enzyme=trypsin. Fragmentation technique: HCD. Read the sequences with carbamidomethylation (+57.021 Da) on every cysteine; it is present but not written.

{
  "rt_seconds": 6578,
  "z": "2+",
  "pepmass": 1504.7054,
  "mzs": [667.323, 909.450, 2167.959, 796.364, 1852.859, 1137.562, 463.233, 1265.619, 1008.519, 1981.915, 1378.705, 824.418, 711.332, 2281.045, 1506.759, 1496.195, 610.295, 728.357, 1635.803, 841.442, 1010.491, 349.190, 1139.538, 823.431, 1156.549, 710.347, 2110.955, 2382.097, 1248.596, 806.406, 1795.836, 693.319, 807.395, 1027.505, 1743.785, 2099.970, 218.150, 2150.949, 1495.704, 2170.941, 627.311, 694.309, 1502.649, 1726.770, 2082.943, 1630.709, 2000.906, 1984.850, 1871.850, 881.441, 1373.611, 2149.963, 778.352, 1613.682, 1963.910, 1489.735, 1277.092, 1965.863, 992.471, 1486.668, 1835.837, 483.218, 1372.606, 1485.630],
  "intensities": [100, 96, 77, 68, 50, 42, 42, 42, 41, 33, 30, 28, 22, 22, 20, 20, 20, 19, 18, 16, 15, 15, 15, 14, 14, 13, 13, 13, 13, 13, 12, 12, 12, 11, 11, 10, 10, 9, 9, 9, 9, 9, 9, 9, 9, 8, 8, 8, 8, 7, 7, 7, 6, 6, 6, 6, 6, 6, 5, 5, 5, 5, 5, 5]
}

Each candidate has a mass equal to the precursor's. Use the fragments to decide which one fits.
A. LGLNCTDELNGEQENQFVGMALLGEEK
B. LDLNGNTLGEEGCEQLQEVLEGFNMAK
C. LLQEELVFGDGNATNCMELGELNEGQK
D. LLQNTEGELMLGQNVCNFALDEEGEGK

B, LDLNGNTLGEEGCEQLQEVLEGFNMAK. Matching the b and y ions to the spectrum gives 0 for A, 31 for B, 0 for C and 0 for D.

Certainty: near certain, 99%
Peak labels: {"y2+": 218.150, "y3+": 349.190, "y4+": 463.233, "y6+": 667.323, "y7+": 796.364, "y8+": 909.450, "y9+": 1008.519, "y10+": 1137.562, "y11+": 1265.619, "y12+": 1378.705, "y13+": 1506.759, "y14+": 1635.803, "y15+": 1795.836, "y16+": 1852.859, "y17+": 1981.915, "y18+": 2110.955, "y19+": 2167.959, "y20+": 2281.045, "y21+": 2382.097, "y23++": 1277.092, "b6+": 627.311, "b7+": 728.357, "b8+": 841.442, "b10+": 1027.505, "b11+": 1156.549, "b13+": 1373.611, "b14+": 1502.649, "b15+": 1630.709, "b16+": 1743.785, "b17+": 1871.850, "b19+": 2099.970, "y7-H2O+": 778.352, "y13-NH3+": 1489.735, "y16-NH3+": 1835.837, "y19-H2O+": 2149.963, "y19-NH3+": 2150.949, "b7-H2O+": 710.347, "b7-NH3+": 711.332, "b8-H2O+": 823.431, "b8-NH3+": 824.418, "b9-NH3+": 881.441, "b14-NH3+": 1485.630, "b15-NH3+": 1613.682, "b16-NH3+": 1726.770, "b19-NH3+": 2082.943, "prec-H2O++": 1495.704, "prec-NH3++": 1496.195}